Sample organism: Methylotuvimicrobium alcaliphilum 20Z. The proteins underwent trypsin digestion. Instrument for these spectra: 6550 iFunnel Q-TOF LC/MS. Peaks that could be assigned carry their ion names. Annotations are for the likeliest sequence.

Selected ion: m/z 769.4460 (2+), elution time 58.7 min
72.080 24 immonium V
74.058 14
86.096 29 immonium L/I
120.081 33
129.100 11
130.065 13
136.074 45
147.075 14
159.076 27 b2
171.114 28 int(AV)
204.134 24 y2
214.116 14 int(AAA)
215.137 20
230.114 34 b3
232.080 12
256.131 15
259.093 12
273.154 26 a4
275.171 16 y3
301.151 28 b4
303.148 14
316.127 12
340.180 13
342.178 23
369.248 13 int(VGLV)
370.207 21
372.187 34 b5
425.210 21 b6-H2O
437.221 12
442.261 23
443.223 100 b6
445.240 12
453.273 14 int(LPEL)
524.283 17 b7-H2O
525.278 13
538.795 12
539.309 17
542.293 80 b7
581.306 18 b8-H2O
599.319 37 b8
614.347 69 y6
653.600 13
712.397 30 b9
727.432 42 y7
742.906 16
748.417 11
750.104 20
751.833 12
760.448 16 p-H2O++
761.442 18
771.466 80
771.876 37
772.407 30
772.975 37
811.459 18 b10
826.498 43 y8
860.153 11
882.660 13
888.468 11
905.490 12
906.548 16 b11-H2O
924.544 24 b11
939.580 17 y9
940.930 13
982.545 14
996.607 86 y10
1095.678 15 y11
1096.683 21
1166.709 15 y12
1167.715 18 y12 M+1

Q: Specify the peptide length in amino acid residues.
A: 17 residues long.

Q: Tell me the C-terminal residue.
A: K, that is, lysine.

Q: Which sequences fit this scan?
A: TGAAAAVGLVLPELAGK [very high, 99%]

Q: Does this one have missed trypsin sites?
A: None.

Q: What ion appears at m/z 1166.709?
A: m/z 1166.709: y12, the last 12 residues (AVGLVLPELAGK), charge 1+.

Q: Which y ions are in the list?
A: y2, y3, y6, y7, y8, y9, y10, y11 and y12.

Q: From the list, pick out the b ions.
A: b2, b3, b4, b5, b6, b7, b8, b9, b10 and b11.